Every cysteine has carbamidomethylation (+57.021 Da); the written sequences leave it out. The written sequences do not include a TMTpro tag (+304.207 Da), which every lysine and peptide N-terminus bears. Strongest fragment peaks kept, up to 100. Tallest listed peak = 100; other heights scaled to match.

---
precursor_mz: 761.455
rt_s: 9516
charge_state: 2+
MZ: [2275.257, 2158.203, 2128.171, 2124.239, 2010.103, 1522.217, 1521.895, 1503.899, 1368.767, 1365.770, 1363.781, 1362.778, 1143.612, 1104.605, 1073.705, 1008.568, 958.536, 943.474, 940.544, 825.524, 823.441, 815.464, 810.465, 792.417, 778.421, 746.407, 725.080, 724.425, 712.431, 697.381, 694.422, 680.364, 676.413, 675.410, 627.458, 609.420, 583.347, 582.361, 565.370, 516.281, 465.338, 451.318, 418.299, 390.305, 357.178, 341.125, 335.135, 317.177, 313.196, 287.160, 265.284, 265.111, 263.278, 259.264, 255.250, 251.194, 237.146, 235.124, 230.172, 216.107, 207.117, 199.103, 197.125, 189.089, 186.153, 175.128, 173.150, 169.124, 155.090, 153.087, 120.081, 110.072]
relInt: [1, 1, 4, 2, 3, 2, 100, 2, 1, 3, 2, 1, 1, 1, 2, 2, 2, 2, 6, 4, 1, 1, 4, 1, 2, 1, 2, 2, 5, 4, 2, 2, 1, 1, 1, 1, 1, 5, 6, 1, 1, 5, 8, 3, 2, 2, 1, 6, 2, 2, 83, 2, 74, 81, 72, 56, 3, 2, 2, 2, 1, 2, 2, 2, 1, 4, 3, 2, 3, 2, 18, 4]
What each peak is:
* 451.318 = y1 +K
* 582.361 = y2 +M
* 697.381 = y3 +D
* 810.465 = y4 +L
* 1104.605 = y6 +FF
* 418.299 = b1 +L
* 565.370 = b2 +F
* 712.431 = b3 +F
* 825.524 = b4 +L
* 940.544 = b5 +D
* 680.364 = y3-NH3
* 694.422 = b3-H2O
* 390.305 = a1
* 1521.895 = precursor
* 120.081 = imm F
Best candidate: LFFLDMK (prob. 90%)
Formula: C61[13C]14H118N10[15N]4O16S
Matched intensity: 27%
Bonds covered: 6 of 6
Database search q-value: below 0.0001

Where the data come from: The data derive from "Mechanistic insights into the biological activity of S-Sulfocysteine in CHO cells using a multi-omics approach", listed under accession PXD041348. Biological source: Cricetulus griseus. Sample details: run type: fraction series; strain: CHO-K1 GS; material: cells; extract: tryptic peptides, high pH reversed-phase fraction; fraction: fraction 4. Protein digestion was performed with trypsin. For these measurements the instrument was timsTOF Pro.